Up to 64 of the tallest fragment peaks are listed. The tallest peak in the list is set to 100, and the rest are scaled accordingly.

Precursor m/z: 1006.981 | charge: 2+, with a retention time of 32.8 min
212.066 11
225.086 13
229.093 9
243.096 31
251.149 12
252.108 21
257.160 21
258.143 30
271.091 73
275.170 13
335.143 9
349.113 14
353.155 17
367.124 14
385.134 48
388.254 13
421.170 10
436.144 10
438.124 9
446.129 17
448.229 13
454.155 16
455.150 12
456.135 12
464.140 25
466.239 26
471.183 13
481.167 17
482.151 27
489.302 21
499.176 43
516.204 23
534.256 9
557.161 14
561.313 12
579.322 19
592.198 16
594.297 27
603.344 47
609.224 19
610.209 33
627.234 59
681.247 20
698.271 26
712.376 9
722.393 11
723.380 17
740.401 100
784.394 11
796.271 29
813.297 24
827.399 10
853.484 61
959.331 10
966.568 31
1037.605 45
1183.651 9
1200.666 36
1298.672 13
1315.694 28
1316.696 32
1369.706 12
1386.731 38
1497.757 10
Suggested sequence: (+26.02)-EDNNQADYAIIHNTLQK
P(correct): 90%
Modified residues: an acetaldehyde adduct on the N-terminus | Calculated mass: 2011.9599 Da | Bond coverage: 14 of 16 | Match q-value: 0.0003 | From protein: DNA-directed RNA polymerase subunit beta (rpoB, A5FIJ3) | Species: Flavobacterium johnsoniae | Precursor neutral mass: 2011.947 Da | Residues whose order the peaks leave open: E1-D2, Q16-K17
What each peak is: NN internal 229.093, a2+ 243.096, IH internal 251.149, HN internal 252.108, y2-H2O+ 257.160, y2-NH3+ 258.143, b2+ 271.091, y2+ 275.170, HNT-H2O internal 335.143, HNT internal 353.155, b3-H2O+ 367.124, b3+ 385.134, y3+ 388.254, ADYA internal 421.170, IHNT internal 466.239, a4+ 471.183, b4-H2O+ 481.167, b4-NH3+ 482.151, y4+ 489.302, b4+ 499.176, y5+ 603.344, b5-H2O+ 609.224, b5-NH3+ 610.209, b5+ 627.234, b6-NH3+ 681.247, b6+ 698.271, y6-H2O+ 722.393, y6-NH3+ 723.380, y6+ 740.401, b7-NH3+ 796.271, b7+ 813.297, y7+ 853.484, b8-NH3+ 959.331, y8+ 966.568, y9+ 1037.605, y10-NH3+ 1183.651, y10+ 1200.666, y11-NH3+ 1298.672, y11+ 1315.694, y11+ isotope 1316.696, y12-NH3+ 1369.706, y12+ 1386.731, y13-NH3+ 1497.757

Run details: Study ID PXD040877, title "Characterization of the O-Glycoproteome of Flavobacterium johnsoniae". The sample material stems from Flavobacterium johnsoniae UW101. Digestion of the proteins employed trypsin. Measurements were performed with Orbitrap Fusion Lumos as the instrument.